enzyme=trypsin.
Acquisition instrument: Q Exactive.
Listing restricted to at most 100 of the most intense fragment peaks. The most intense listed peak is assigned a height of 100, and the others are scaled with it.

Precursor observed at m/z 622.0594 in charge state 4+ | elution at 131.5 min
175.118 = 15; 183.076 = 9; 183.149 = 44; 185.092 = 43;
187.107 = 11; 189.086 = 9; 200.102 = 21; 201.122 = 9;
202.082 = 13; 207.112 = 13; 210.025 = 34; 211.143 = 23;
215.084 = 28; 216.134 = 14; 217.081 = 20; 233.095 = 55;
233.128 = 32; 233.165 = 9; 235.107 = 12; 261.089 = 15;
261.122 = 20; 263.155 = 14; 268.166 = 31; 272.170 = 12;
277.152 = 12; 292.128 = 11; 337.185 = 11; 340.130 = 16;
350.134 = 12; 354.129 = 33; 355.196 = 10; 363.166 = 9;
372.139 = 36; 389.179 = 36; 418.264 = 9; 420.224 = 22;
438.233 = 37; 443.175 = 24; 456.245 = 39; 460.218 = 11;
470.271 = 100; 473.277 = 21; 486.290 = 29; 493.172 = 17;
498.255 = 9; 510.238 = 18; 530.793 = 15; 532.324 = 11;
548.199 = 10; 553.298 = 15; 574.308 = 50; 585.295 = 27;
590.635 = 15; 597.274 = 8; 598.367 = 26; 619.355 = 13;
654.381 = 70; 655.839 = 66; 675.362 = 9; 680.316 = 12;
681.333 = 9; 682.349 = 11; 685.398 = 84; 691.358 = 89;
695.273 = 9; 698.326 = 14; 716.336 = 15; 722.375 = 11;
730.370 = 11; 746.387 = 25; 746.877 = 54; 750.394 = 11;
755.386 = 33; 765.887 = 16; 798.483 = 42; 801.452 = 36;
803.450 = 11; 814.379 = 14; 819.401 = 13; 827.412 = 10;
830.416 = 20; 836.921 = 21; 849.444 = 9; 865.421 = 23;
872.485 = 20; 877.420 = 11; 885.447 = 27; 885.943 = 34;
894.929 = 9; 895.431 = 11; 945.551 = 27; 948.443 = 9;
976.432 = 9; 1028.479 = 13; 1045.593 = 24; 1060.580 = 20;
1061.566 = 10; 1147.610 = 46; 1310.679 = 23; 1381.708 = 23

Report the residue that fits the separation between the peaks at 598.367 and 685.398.
Peak-to-peak difference 87.031; matches serine (S), residue mass 87.032.

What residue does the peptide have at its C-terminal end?
Residue: arginine (R).

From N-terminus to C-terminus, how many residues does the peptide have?
Peptide length = 22 residues.

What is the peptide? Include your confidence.
* EMPLGSTPYQAYSDFLSKPTPR - 0.99

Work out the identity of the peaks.
175.118 y1; 183.149 internal-PL-CO; 189.086 internal-ST; 200.102 internal-QA; 201.122 internal-LS; 207.112 internal-AY-CO; 211.143 internal-PL; 216.134 internal-SK; 233.095 a2; 233.128 internal-PY-CO; 235.107 internal-AY; 261.089 b2; 261.122 internal-PY; 268.166 internal-PLG; 272.170 y2; 292.128 internal-YQ; 340.130 b3-H2O; 350.134 internal-SDF; 355.196 internal-PLGS; 363.166 internal-YQA; 389.179 internal-PYQ; 456.245 internal-PLGST; 460.218 internal-PYQA; 470.271 y4; 473.277 y8 2+; 510.238 b5-H2O; 530.793 y9 2+; 553.298 internal-PLGSTP; 574.308 y10 2+; 590.635 y15 3+; 597.274 b6-H2O; 598.367 y5; 655.839 y11 2+; 682.349 y12-H2O 2+; 685.398 y6; 691.358 y12 2+; 716.336 b7; 746.387 y13-H2O 2+; 746.877 y13-NH3 2+; 755.386 y13 2+; 798.483 y7; 836.921 y14 2+; 885.447 y15 2+; 885.943 y15 2+ M+1; 945.551 y8; 948.443 a9; 976.432 b9; 1060.580 y9; 1147.610 y10; 1310.679 y11; 1381.708 y12